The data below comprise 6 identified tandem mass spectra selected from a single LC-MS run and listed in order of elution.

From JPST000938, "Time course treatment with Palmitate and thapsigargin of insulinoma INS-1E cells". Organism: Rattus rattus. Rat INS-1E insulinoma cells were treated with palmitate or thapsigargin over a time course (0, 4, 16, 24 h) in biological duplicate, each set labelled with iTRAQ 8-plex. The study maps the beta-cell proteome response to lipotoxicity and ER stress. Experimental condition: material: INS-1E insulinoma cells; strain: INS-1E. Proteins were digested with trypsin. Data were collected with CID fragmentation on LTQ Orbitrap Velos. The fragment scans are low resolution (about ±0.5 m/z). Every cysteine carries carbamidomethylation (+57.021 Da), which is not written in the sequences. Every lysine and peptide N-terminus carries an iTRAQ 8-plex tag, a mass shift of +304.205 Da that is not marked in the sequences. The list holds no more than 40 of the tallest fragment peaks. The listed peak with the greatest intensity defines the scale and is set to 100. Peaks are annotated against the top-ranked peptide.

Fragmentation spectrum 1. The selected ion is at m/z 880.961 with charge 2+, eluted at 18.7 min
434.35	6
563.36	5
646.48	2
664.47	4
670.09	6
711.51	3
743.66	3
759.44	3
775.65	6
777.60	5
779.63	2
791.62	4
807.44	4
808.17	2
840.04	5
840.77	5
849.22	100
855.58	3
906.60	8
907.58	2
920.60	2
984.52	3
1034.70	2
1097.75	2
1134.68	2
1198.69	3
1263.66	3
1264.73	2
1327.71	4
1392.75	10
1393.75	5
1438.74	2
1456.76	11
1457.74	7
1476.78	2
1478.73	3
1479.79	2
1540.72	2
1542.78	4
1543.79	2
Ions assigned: 855.58 y4, 984.52 y5 +E, 1097.75 y6 +I, 1198.69 y7 +T, 1327.71 y8 +E, 434.35 b1 +E, 563.36 b2 +E, 664.47 b3 +T, 777.60 b4 +I, 906.60 b5 +E, 646.48 b3-H2O, 759.44 b4-H2O, 907.58 b5 isotope
Match: EETIEKM[+15.9949]QE (high)
Modifications: oxidation on M7 | Chemical formula: C60[13C]14H125N17[15N]2O27S | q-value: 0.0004 | Order not shown by the fragments: K6-E9

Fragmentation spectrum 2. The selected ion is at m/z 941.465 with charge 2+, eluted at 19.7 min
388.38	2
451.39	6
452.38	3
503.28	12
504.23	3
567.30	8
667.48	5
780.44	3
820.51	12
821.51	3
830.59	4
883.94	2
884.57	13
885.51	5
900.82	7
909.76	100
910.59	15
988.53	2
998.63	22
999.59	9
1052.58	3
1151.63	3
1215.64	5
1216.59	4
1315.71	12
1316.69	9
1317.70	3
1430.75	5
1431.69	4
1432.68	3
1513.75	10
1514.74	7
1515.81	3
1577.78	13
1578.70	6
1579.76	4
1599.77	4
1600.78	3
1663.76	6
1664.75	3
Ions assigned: 451.39 y1 +K, 667.48 y3 +SE, 830.59 y4 +Y, 998.63 y6 +PA, 1315.71 y9 +STE, 1430.75 y10 +D, 567.30 b2 +M[+15.9949]D, 1052.58 b7, 1215.64 b8 +Y, 1431.69 b10 +SE, 884.57 y5-NH3 or b5, 999.59 y6 isotope, 1216.59 b8 isotope, 1316.69 y9 isotope, 1432.68 b10 isotope
Match: M[+15.9949]DSTEPAYSEK (fairly high)
Modifications: oxidation on M1 | Chemical formula: C66[13C]14H128N18[15N]2O29S | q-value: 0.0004 | Order not shown by the fragments: S3-E5, P6-A7, S9-E10

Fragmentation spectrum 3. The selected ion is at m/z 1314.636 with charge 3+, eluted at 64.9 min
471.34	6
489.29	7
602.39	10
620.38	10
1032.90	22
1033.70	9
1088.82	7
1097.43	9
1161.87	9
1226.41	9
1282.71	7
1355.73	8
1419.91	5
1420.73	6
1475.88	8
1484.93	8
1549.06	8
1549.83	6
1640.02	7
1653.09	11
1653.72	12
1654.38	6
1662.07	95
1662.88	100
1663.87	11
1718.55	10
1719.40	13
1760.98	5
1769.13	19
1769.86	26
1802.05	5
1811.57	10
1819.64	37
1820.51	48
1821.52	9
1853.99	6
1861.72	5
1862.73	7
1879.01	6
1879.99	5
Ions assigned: 1853.99 y16, 1097.43 y19++ +EPI, 1161.87 y20++ +E, 1226.41 y21++ +E, 1419.91 y24++ +EEE, 1549.06 y26++ +EE, 1662.07 y28++ +PE, 1718.55 y29++ +I, 1769.13 y30++ +T, 620.38 b3 +TTI, 1879.01 b13, 489.29 b2-H2O, 602.39 b3-H2O, 1032.90 y18++ or y26+++, 1653.09 y28-H2O++ or y28-NH3++, 1879.99 b13 isotope
Match: TTIPEEEEEEEEEPIGVAIEEERFHQQGTPR (fairly high)
Modifications: only the fixed ones | Chemical formula: C161[13C]7H261N44[15N]O64 | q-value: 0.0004 | Order not shown by the fragments: P4-E5, P14-I15, G16-R31

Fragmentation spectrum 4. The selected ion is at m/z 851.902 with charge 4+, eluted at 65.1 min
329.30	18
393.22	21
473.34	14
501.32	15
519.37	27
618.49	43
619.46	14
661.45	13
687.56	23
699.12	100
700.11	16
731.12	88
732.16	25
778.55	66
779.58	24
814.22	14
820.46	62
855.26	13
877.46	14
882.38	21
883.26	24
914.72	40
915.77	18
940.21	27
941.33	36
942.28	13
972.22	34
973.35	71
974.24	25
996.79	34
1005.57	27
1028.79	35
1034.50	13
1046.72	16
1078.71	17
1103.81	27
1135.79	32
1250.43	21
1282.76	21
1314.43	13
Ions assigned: 393.22 y3 +AM[+15.9949]R, 731.12 y12++, 914.72 y15++ +HDD, 972.22 y16++ +D, 1314.43 y22++, 519.37 b2 +TI, 618.49 b3 +V, 778.55 b4 +C, 973.35 b14++, 1046.72 b15++ +F, 501.32 b2-H2O, 1028.79 y17++ or b24+++, 1135.79 y19++ or b7, 619.46 b3 isotope, 779.58 b4 isotope
Match: TIVCPM[+15.9949]IDVIDHDDFRYETQAGDAM[+15.9949]R (fairly high)
Modifications: oxidation on M6 and oxidation on M25 | Chemical formula: C137[13C]7H226N39[15N]O49S3 | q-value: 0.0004 | Order not shown by the fragments: T1-I2, P5-I10, H12-D14, R16-D23, A24-R26

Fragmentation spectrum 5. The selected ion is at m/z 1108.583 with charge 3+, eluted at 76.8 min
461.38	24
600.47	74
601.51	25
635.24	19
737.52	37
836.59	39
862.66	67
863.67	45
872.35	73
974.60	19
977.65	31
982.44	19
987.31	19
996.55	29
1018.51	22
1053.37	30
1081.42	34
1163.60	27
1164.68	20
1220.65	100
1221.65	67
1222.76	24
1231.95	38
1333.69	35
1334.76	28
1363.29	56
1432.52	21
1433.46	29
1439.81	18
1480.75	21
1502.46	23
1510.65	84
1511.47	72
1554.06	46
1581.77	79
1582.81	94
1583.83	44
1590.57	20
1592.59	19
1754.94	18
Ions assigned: 600.47 y5, 862.66 y7 +FD, 977.65 y8 +D, 1163.60 y10 +GE, 1220.65 y11 +G, 1333.69 y12 +L, 1480.75 y13 +F, 1581.77 y14 +T, 1432.52 y23++, 461.38 b2 +GV, 737.52 b4 +FE, 836.59 b5 +V, 635.24 b6++ +K, 872.35 b11++, 1081.42 b15++, 1231.95 b18++ +GED, 1439.81 b8-NH3, 987.31 b13-H2O++, 601.51 y5 isotope, 863.67 y7 isotope, 1164.68 y10 isotope, 1221.65 y11 isotope, 1334.76 y12 isotope, 1582.81 y14 isotope
Match: GVFEVKSTNGDTFLGGEDFDQALLR (high)
Modifications: only the fixed ones | Chemical formula: C134[13C]14H231N37[15N]2O47 | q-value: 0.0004 | Order not shown by the fragments: G1-V2, F3-E4, S7-D11, G16-E17, F19-D20, Q21-R25

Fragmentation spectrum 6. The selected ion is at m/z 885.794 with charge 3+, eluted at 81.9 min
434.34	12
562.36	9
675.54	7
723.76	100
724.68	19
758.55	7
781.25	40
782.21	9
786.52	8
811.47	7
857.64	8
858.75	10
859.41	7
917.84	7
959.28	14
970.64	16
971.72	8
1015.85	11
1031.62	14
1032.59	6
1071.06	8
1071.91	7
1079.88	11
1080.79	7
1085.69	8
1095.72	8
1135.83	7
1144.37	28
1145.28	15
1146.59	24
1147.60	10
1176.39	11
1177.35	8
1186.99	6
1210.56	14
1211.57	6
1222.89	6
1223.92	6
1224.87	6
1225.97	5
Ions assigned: 786.52 y7, 857.64 y8 +A, 970.64 y9 +L, 1085.69 y10 +D, 723.76 y13++ +FGR, 781.25 y14++ +D, 434.34 b1 +E, 562.36 b2 +Q, 675.54 b3 +L, 1210.56 b8, 971.72 y9 isotope, 1211.57 b8 isotope
Match: EQLM[+15.9949]ASDDFGRDLASVQALLR (high)
Modifications: oxidation on M4 | Chemical formula: C106[13C]7H187N32[15N]O38S | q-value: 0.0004 | Order not shown by the fragments: M4-D7, F9-R11, S15-R21